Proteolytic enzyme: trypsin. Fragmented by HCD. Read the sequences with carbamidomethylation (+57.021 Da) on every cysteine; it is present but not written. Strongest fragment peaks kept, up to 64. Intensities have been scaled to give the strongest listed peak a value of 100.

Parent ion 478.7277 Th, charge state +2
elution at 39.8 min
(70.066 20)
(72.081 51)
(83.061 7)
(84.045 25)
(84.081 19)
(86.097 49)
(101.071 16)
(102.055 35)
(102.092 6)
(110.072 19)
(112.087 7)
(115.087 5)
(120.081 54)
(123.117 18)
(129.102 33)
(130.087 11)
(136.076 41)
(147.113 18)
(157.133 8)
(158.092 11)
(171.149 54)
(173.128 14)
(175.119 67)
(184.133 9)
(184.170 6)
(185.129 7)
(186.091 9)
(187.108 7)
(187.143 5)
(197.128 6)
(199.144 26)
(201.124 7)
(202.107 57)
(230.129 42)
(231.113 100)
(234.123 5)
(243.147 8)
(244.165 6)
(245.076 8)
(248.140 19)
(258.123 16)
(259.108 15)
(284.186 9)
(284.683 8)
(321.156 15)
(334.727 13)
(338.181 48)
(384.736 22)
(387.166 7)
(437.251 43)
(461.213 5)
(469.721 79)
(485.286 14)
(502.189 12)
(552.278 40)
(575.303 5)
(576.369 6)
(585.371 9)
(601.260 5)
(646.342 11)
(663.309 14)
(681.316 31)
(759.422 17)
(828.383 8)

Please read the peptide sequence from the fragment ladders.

The precursor has m/z 478.7277 and charge 2+, which gives a neutral mass of 955.441 Da.

We read the y series from the C-terminus, starting from water plus a proton (19.018):
y1 175.119: +156.101 = R
y2 338.181: +163.062 = Y
y3 437.251: +99.070 = V
y4 552.278: +115.027 = D
y5 681.316: +129.038 = E
y6 828.383: +147.067 = F
The whole peptide (MH+) lies 128.07 above the last y ion, matching Q

The spectrum is assigned to QFEDVYR, calculated mass 955.440 Da.

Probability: 99%
Fragment assignments: 175.119 [y1], 338.181 [y2], 437.251 [y3], 552.278 [y4], 681.316 [y5], 828.383 [y6], 158.092 [y1-NH3], 321.156 [y2-NH3], 663.309 [y5-H2O], 258.123 [b2-H2O], 259.108 [b2-NH3], 387.166 [b3-H2O], 502.189 [b4-H2O], 601.260 [b5-H2O], 101.071 [a1], 248.140 [a2], 469.721 [precursor-H2O^2+], 245.076 [int(ED)], 72.081 [immonium V], 84.045 [immonium E-H2O], 102.055 [immonium E], 112.087 [immonium R-NH3], 120.081 [immonium F], 136.076 [immonium Y]